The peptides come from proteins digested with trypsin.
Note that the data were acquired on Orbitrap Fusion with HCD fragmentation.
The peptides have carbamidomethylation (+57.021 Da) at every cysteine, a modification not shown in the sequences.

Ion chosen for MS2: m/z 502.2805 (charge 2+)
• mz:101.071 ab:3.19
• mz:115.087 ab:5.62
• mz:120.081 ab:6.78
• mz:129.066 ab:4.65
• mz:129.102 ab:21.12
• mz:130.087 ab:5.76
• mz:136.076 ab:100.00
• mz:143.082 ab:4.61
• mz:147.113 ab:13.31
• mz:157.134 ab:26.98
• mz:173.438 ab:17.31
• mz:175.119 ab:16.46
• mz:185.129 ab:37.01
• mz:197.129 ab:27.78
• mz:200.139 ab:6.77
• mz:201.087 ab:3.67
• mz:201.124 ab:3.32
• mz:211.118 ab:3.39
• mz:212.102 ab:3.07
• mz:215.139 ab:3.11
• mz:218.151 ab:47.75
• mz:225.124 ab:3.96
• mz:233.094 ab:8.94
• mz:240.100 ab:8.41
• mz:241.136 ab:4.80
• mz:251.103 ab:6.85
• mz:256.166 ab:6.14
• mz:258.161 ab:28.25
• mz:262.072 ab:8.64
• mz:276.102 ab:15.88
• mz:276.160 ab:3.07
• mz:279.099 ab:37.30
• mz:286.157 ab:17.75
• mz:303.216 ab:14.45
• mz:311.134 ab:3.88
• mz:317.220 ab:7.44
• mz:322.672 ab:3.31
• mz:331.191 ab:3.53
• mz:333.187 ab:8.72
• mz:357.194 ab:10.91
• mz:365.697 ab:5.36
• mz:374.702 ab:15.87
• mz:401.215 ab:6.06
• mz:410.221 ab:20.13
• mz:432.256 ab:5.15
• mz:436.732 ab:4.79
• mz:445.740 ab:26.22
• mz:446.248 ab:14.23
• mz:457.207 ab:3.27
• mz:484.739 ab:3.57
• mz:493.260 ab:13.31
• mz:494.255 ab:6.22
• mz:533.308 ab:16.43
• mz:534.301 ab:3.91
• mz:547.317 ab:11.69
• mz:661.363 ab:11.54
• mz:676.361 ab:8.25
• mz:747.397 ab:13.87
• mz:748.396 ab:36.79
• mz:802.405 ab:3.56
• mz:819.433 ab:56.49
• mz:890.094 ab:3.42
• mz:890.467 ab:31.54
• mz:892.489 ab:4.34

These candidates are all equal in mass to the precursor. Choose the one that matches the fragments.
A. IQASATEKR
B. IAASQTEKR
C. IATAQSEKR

Choice B (IAASQTEKR). The matched b and y ions number 6 for A, 14 for B and 8 for C.

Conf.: 0.99
Interpreted peaks: 101.071 (Imm-Q), 157.134 (a(2)), 175.119 (y(1)), 185.129 (b(2)), 256.166 (b(3)), 303.216 (y(2)), 322.672 (y(5)-NH3 2+), 331.191 (y(5) 2+), 365.697 (y(6)-H2O 2+), 374.702 (y(6) 2+), 401.215 (y(7)-H2O 2+), 410.221 (y(7) 2+), 432.256 (y(3)), 436.732 (y(8)-H2O 2+), 445.740 (y(8) 2+), 533.308 (y(4)), 661.363 (y(5)), 748.396 (y(6)), 802.405 (y(7)-NH3), 819.433 (y(7)), 890.467 (y(8))